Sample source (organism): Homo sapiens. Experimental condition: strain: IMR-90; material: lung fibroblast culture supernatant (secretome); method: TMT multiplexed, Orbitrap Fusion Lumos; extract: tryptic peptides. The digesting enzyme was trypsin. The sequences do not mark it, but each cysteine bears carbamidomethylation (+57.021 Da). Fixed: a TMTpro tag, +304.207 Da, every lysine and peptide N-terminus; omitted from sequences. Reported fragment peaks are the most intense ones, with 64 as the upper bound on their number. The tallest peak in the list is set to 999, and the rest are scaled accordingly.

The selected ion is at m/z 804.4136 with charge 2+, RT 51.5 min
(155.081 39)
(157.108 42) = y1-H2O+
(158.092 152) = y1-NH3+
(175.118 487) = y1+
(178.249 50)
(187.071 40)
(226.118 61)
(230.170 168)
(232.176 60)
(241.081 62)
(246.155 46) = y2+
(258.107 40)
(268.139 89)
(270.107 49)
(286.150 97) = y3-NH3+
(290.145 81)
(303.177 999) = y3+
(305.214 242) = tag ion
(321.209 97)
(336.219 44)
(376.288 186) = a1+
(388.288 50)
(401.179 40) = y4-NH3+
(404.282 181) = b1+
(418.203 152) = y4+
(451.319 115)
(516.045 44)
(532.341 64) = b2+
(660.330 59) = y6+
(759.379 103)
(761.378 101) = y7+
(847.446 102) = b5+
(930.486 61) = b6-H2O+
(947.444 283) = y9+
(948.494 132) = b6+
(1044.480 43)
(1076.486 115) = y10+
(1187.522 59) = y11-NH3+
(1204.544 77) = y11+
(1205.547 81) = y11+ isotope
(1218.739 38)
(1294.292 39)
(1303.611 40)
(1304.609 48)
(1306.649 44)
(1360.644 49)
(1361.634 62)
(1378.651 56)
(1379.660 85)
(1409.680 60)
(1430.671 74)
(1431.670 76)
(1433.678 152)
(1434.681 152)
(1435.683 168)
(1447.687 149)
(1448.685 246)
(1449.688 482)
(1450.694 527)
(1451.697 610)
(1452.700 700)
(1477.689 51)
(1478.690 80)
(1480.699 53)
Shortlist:
1. VQEGETIEDGAR | 99%
Mods: only the fixed ones; Chemical formula: C60[13C]7H111N17[15N]2O26; Monoisotopic mass: 1606.8123 Da; Precursor error: +0.2 ppm; Intensity explained: 42%; Cleavages seen: 9 of 11; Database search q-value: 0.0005; Species: Homo sapiens; Residues whose order the peaks leave open: G4-E5, I7-E8